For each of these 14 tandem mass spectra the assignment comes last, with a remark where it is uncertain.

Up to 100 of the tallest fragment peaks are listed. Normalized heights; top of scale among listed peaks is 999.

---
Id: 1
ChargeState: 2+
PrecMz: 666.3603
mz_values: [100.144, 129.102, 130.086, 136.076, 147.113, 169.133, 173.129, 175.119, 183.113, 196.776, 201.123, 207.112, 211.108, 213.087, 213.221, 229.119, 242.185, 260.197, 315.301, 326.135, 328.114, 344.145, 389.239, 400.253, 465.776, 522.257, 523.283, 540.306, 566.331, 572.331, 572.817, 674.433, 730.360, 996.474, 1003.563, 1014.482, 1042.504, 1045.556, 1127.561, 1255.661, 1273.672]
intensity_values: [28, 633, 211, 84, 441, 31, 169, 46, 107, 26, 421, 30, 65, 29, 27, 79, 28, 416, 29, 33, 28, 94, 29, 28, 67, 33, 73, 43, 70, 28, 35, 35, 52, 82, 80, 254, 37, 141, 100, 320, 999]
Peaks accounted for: -
Call: unknown

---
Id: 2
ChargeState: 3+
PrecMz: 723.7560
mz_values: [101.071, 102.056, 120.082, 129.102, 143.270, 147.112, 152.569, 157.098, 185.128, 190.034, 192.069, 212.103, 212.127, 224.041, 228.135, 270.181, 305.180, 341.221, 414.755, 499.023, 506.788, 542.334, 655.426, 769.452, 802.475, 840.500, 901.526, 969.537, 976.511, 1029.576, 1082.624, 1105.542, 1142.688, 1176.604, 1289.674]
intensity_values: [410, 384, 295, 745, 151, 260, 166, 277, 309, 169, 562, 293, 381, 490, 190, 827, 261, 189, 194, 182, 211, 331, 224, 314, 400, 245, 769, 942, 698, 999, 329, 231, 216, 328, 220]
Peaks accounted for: -
Call: not identified

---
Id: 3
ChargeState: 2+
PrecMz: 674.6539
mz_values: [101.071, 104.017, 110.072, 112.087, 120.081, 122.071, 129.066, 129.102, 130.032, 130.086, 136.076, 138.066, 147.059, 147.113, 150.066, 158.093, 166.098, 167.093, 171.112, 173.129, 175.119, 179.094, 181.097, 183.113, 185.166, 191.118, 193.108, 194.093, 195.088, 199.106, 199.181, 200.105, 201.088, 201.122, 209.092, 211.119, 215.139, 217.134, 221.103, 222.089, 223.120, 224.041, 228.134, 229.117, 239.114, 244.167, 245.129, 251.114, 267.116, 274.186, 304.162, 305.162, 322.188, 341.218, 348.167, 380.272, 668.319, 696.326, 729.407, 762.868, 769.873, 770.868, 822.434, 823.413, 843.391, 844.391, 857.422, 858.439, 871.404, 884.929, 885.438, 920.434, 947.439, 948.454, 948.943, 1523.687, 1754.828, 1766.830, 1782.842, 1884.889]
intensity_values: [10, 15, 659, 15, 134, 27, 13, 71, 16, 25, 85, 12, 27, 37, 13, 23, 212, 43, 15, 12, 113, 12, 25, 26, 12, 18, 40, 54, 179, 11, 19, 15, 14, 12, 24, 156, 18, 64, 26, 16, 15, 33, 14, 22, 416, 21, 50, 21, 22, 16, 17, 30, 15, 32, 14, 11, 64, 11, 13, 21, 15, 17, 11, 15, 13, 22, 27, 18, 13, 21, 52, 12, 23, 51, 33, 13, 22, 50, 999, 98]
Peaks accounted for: -
Call: no peptide assigned

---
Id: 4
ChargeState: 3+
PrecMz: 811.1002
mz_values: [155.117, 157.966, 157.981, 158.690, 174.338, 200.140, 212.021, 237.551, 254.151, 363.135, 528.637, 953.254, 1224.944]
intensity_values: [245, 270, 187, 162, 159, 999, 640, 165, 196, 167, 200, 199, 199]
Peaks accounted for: -
Call: unassigned

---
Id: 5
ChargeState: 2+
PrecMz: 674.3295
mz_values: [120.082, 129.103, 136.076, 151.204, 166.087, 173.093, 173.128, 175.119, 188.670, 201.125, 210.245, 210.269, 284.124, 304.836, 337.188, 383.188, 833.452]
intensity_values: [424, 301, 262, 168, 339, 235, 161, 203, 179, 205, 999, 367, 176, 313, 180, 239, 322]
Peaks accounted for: {"y(1)": 175.119, "Y immonium": 136.076}
Call: KVTM(+15.99)YAWNYR 60%; something unlisted 40%

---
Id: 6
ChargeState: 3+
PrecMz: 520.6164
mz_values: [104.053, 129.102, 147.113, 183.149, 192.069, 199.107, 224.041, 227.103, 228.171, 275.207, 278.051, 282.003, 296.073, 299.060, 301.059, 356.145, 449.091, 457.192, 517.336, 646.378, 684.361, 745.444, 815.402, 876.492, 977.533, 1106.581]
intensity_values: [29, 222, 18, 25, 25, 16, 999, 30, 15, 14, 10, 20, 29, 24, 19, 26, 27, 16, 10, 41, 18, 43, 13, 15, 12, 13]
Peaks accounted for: {"y(1)": 147.113, "y(2)": 275.207, "y(4)": 517.336, "y(5)": 646.378, "y(6)": 745.444, "y(7)": 876.492, "y(8)": 977.533, "y(9)": 1106.581, "b(2)": 228.171, "b(6)": 684.361, "b(7)": 815.402, "y(1)-H2O": 129.102, "M immonium": 104.053}
Call: KVPEETMVEELKK 90%
Chemical formula: C68H118N16O23S
Calculated monoisotopic mass: 1558.8276 Da
Explained intensity: 27%
Bond coverage: 9 of 12

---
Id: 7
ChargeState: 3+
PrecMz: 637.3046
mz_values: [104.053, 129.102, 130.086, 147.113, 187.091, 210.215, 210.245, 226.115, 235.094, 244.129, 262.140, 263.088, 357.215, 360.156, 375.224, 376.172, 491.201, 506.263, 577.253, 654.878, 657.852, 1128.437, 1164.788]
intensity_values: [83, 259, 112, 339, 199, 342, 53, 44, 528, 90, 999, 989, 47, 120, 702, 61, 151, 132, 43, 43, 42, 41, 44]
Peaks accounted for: -
Call: no reliable match

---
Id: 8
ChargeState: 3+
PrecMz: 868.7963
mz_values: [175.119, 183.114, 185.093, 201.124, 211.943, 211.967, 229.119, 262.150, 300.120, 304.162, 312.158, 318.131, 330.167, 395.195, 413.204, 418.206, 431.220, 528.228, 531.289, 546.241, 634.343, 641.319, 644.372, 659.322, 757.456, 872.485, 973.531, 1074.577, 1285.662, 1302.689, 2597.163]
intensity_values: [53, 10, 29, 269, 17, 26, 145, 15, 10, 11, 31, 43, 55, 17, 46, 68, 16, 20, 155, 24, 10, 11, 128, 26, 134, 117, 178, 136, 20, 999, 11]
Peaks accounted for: -
Call: not identified

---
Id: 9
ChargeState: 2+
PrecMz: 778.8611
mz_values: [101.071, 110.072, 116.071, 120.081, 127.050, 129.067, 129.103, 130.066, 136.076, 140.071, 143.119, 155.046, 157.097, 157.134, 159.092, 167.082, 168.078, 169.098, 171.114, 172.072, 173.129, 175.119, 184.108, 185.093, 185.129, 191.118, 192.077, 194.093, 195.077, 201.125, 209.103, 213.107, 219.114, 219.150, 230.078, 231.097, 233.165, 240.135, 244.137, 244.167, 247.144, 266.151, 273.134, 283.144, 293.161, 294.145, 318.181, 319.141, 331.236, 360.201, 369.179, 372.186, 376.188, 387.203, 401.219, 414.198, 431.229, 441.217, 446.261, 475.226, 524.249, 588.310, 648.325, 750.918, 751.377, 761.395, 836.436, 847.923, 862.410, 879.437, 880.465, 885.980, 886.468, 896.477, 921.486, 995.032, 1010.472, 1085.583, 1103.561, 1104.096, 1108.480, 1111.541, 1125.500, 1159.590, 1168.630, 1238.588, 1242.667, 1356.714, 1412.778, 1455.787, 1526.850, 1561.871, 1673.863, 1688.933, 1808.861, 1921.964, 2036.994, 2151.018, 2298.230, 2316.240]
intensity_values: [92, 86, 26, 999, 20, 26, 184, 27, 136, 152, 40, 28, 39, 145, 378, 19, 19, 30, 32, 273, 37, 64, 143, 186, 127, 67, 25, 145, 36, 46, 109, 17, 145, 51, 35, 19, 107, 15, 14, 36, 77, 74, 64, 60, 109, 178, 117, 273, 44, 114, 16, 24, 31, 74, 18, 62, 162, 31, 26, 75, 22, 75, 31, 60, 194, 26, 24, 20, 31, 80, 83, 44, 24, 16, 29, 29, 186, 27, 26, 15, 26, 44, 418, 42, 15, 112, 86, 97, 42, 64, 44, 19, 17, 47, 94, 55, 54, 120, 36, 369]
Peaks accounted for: {"y(1)": 175.119, "y(3)": 360.201, "y(4)": 475.226, "y(5)": 588.310, "y(6)": 751.377, "y(6)^2": 376.188, "y(7)": 879.437, "y(8)": 1010.472, "y(9)": 1125.500, "y(10)": 1238.588, "b(2)": 172.072, "b(3)": 319.141, "y(7)-NH3": 862.410, "y(9)-NH3": 1108.480, "b(2)-NH3": 155.046, "LDAN internal": 414.198, "Q immonium": 101.071, "F immonium": 120.081, "Y immonium": 136.076}
Call: GNFIDMQYLDANR 99%
Chemical formula: C67H101N19O22S
Calculated monoisotopic mass: 1555.7089 Da
Explained intensity: 38%
Bond coverage: 10 of 12

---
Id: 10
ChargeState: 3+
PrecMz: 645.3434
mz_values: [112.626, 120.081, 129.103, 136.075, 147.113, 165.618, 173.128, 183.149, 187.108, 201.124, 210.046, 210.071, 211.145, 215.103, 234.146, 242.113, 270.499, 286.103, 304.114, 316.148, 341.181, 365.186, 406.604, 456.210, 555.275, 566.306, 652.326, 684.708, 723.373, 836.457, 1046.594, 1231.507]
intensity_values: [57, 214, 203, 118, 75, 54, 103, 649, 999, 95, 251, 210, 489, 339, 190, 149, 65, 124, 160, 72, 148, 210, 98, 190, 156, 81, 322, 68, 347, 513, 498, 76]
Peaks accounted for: {"y(1)": 147.113, "y(2)": 234.146, "y(3)": 365.186, "y(7)": 723.373, "y(8)": 836.457, "y(10)": 1046.594, "b(2)": 215.103, "b(3)": 316.148, "y(1)-H2O": 129.103, "b(5)-H2O": 456.210, "b(6)-H2O": 555.275, "a(2)": 187.108, "VT-CO internal": 173.128, "IP-CO internal": 183.149, "VT internal": 201.124, "IP internal": 211.145}
Call: DVTGTVNSIPLIASSIMSK isolated at M+1 90%
Chemical formula: C83H145N21O29S
Calculated monoisotopic mass: 1932.0238 Da
Explained intensity: 70%
Bond coverage: 8 of 18

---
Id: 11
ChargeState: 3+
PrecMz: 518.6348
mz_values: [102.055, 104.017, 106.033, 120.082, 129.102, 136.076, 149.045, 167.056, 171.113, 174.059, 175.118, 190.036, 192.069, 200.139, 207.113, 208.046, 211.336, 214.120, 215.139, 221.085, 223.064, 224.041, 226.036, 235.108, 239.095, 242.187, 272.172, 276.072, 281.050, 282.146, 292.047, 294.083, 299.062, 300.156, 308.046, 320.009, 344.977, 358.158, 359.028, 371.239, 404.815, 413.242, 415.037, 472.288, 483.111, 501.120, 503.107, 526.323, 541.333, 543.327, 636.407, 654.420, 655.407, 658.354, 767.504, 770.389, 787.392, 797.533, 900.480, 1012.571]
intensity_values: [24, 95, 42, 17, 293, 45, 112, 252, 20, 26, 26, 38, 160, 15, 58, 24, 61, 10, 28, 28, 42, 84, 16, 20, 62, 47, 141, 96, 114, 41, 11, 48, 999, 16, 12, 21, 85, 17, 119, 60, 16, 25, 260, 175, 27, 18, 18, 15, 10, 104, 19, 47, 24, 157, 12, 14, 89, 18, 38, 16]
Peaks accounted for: {"y(1)": 175.118, "y(2)": 272.172, "y(3)": 371.239, "y(4)": 472.288, "y(5)": 543.327, "y(6)": 658.354, "y(7)": 787.392, "y(8)": 900.480, "b(2)": 242.187, "b(5)": 541.333, "b(6)": 654.420, "b(7)": 767.504, "b(6)-H2O": 636.407, "PTT-H2O internal": 282.146, "PTT internal": 300.156, "PTTI internal": 413.242, "PTTIL internal": 526.323, "E immonium": 102.055}
Call: LKPTTILEDATVPR 99%
Chemical formula: C69H120N18O22
Calculated monoisotopic mass: 1552.8825 Da
Explained intensity: 23%
Bond coverage: 10 of 13

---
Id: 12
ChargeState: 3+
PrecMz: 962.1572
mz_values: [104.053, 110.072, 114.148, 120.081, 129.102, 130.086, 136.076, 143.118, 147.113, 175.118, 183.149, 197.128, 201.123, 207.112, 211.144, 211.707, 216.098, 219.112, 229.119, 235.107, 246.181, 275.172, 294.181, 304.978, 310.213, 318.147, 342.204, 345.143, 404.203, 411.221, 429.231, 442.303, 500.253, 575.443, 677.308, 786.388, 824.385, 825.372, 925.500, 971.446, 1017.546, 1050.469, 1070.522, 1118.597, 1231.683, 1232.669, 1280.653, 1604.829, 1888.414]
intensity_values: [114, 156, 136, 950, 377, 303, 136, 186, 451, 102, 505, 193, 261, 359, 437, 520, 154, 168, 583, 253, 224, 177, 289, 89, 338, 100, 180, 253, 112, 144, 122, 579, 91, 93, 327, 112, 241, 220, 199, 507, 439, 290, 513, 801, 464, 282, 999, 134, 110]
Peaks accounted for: {"y(1)": 147.113, "y(2)": 275.172, "y(6)": 677.308, "y(7)": 824.385, "y(8)": 971.446, "y(9)": 1070.522, "y(11)": 1280.653, "b(3)": 216.098, "y(1)-H2O": 129.102, "y(1)-NH3": 130.086, "PIV internal": 310.213, "H immonium": 110.072, "F immonium": 120.081, "Y immonium": 136.076}
Call: AGSFSLSYGAHVGIGSLPIVFFGSEEQK 90%
Chemical formula: C133H198N32O40
Calculated monoisotopic mass: 2883.4443 Da
Explained intensity: 38%
Bond coverage: 8 of 27

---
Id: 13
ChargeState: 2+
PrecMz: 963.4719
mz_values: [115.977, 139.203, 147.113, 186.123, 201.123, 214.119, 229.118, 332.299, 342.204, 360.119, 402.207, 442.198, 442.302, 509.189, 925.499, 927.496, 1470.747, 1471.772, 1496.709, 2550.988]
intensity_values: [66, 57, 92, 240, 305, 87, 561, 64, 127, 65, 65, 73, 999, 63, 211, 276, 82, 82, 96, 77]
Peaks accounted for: -
Call: no reliable match

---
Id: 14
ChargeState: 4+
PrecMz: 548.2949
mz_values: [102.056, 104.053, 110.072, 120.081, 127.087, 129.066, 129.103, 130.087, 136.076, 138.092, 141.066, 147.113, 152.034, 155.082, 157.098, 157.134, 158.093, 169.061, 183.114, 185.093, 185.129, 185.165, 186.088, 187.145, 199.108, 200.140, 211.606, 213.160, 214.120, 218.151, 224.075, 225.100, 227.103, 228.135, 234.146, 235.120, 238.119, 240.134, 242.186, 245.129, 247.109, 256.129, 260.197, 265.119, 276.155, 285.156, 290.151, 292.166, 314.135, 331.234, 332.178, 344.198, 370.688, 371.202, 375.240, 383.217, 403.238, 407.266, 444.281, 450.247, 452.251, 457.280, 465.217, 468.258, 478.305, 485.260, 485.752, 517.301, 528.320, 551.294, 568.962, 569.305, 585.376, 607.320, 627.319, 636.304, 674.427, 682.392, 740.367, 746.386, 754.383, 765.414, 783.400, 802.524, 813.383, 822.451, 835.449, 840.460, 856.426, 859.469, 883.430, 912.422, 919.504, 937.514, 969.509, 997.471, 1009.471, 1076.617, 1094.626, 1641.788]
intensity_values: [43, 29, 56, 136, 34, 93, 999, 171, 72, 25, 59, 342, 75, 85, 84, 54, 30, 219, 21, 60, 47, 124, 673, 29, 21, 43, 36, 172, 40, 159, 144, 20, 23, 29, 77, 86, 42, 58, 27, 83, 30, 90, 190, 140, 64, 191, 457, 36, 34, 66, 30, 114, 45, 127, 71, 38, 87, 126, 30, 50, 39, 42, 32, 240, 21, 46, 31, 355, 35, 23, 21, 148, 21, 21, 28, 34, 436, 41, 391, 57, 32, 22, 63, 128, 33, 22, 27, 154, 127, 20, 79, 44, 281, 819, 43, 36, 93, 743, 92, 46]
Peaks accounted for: {"y(1)": 147.113, "y(2)": 260.197, "y(3)": 407.266, "y(4)": 478.305, "y(7)": 840.460, "y(8)": 937.514, "y(14)^3": 517.301, "b(2)": 292.166, "y(1)-H2O": 129.103, "y(1)-NH3": 130.087, "y(2)-H2O": 242.186, "y(7)-H2O": 822.451, "y(8)-H2O": 919.504, "F immonium": 120.081, "Y immonium": 136.076}
Call: YKADYKQIAATPSFQAFLK 90%
Chemical formula: C104H156N24O28
Calculated monoisotopic mass: 2189.1521 Da
Explained intensity: 32%
Bond coverage: 8 of 18

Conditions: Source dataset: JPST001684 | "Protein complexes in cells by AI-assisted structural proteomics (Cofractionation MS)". Sample species: Bacillus subtilis subsp. subtilis str. 168. The peptides result from digestion with trypsin. Analysis was carried out on Q Exactive.